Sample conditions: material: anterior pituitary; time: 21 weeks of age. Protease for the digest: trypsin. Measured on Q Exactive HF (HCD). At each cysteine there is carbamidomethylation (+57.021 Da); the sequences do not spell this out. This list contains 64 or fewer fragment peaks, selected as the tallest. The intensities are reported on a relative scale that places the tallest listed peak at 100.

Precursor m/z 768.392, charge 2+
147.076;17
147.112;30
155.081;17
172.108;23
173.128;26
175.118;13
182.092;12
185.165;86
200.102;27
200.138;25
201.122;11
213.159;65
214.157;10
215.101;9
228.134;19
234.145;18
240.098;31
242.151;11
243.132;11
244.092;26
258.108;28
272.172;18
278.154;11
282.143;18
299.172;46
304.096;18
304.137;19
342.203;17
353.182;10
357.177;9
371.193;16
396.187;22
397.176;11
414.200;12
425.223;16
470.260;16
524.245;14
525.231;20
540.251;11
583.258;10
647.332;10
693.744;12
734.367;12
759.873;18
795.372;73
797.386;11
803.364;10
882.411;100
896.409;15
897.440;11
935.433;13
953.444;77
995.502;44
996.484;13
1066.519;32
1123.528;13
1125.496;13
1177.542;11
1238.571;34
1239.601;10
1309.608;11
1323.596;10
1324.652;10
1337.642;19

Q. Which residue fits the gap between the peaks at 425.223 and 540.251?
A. The residue matching the gap of 115.028 is aspartate (D), residue mass 115.027.

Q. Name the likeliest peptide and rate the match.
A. VIEQLGTPSADFMK (0.99)

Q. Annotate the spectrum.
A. 147.112 (y1), 278.154 (y2), 425.223 (y3), 540.251 (y4), 795.372 (y7), 896.409 (y8), 953.444 (y9), 1066.519 (y10), 213.159 (b2), 342.203 (b3), 470.260 (b4), 935.433 (y9-H2O), 1177.542 (y11-NH3), 185.165 (a2), 759.873 (prec-NH3(2+)), 299.172 (int. QLG), 353.182 (int. IEQ-H2O), 357.177 (int. TPSA), 371.193 (int. IEQ)

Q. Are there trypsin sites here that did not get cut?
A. Zero.

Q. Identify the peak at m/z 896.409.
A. m/z 896.409 is labelled y8, which refers to the last 8 residues (TPSADFMK), charge 1+.

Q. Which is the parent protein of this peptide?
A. Stress-activated protein kinase JNK (MAPK9, A0A3Q1LJU7), residues 237 to 250.